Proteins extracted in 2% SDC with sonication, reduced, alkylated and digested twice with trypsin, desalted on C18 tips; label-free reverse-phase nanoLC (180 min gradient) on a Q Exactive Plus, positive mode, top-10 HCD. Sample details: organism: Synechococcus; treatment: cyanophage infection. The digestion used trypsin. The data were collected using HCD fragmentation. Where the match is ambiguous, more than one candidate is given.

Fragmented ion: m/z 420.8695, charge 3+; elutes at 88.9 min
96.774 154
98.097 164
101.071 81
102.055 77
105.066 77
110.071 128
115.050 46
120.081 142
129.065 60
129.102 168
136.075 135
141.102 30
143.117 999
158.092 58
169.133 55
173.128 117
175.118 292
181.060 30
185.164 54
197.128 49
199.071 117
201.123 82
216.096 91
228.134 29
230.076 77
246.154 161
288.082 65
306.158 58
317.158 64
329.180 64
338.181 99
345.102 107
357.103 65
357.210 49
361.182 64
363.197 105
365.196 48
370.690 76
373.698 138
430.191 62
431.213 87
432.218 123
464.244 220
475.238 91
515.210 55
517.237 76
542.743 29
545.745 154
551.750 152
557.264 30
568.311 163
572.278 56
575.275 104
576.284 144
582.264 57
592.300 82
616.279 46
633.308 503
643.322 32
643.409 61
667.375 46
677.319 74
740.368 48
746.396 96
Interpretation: [Carbamidomethyl]-IGGDDLGTHYR (fair, 70%)
Peak labels: a1 at 143.117 | y5 at 633.308 | y1 at 175.118 | y10++ at 545.745 | y4 at 576.284 | y6++ at 373.698 | imm. Y at 136.075 | imm. H at 110.071 | int(GGDD) at 345.102 | y2 at 338.181 | y6 at 746.396 | y3 at 475.238 | y7++ at 431.213 | int(GGD) at 230.076 | y9++ at 517.237 | int(GDD) at 288.082 | y5++ at 317.158 | y1-NH3 at 158.092 | b5 at 515.210 | y5-NH3 at 616.279 | int(GG) at 115.050 | b2 at 228.134